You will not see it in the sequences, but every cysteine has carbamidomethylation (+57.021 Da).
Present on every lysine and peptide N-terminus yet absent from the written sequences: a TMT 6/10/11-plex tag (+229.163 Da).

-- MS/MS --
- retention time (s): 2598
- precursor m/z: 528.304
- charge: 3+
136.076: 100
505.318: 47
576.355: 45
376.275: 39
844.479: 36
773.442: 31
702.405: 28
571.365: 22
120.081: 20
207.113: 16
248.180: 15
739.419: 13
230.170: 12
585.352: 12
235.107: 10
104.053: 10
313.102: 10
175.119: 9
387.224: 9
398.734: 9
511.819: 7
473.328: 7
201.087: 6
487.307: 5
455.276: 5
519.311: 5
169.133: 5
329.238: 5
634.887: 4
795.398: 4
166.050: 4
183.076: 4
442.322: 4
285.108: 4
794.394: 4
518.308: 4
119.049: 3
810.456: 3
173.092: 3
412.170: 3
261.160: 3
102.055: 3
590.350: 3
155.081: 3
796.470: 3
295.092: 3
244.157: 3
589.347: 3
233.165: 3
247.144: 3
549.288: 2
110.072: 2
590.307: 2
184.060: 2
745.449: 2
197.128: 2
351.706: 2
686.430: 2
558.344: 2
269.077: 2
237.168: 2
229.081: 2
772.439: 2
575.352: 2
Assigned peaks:
ion	m/z
y1 +K	376.275
y2 +E	505.318
y3 +A	576.355
y4 +Y	739.419
y5 +A	810.456
b1 +V	329.238
b2 +L	442.322
b3 +E	571.365
b4 +M	702.405
b5 +A	773.442
b6 +A	844.479
y2-H2O	487.307
y2-H2O++	244.157
y3-H2O	558.344
a5	745.449
internal AE-CO	173.092
internal AE-H2O	183.076
internal AE	201.087
internal AY-CO	207.113
internal AY	235.107
E immonium	102.055
M immonium	104.053
Y immonium	136.076
whole tag	230.170
Peptide: VLEMAAYAEK
Probability: 99%
Not ruled out: none in contention
PTMs: only the fixed ones
Formula: C66[13C]8H121N13[15N]2O20S
Backbone bonds with an ion: 9 of 9
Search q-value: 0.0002
Protein: Phosphate-specific transport system accessory protein PhoU (phoU, A0A6P1ZJ37)
Protein's organism: Oceanidesulfovibrio marinus
Measured neutral mass: 1581.890 Da
Order not shown by the fragments: none

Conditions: The sample material stems from Oceanidesulfovibrio marinus. Sample details: run type: fraction series; strain: CS1; material: cells. Protein cleavage by trypsin. MS2 spectra: HCD, acquired on Q Exactive Plus.